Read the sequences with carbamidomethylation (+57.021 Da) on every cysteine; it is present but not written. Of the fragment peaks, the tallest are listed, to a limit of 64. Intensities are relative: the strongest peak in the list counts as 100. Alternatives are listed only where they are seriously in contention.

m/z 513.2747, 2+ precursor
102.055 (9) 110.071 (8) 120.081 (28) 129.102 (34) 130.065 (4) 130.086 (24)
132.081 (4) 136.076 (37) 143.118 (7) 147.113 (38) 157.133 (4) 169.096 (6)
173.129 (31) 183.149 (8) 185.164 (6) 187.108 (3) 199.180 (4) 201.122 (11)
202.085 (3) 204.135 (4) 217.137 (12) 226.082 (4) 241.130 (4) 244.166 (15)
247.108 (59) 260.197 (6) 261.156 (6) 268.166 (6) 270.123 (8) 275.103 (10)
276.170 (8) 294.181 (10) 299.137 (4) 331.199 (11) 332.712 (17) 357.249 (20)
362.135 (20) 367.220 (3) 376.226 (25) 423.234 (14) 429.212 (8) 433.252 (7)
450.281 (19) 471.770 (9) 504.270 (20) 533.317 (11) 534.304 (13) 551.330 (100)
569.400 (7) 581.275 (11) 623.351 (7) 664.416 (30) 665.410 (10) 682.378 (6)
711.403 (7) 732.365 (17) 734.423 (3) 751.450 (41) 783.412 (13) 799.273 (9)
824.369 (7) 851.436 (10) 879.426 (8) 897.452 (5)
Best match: [Gln->pyro-Glu]-QYSLTRFK, 0.99
Mods: cyclisation to pyroglutamate on the N-terminus | Formula: C48H72N12O13 | Calculated monoisotopic mass: 1024.5342 Da | Explained intensity: 69% | Bonds covered: 6 of 7 | Source protein: Acyl-CoA synthetase short-chain family member 3, mitochondrial (ACSS3, Q9H6R3) | Stretches of unproven order: Q1-Y2
Interpreted peaks: F immonium = 120.081 | y1-H2O = 129.102 | y1-NH3 = 130.086 | Y immonium = 136.076 | y1 = 147.113 | SL-CO internal = 173.129 | SL internal = 201.122 | a2 = 247.108 | b2 = 275.103 | y4++ = 276.170 | y2 = 294.181 | y5++ = 332.712 | b3 = 362.135 | y6-H2O++ = 367.220 | y6++ = 376.226 | y3-NH3 = 433.252 | y3 = 450.281 | precursor-H2O++ = 504.270 | y4-H2O = 533.317 | y4-NH3 = 534.304 | y4 = 551.330 | y5 = 664.416 | b6 = 732.365 | y6-NH3 = 734.423 | y6 = 751.450 | a7 = 851.436 | b7 = 879.426

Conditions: Sample: Homo sapiens. Enzyme used for proteolysis: trypsin. Dissociation method: HCD.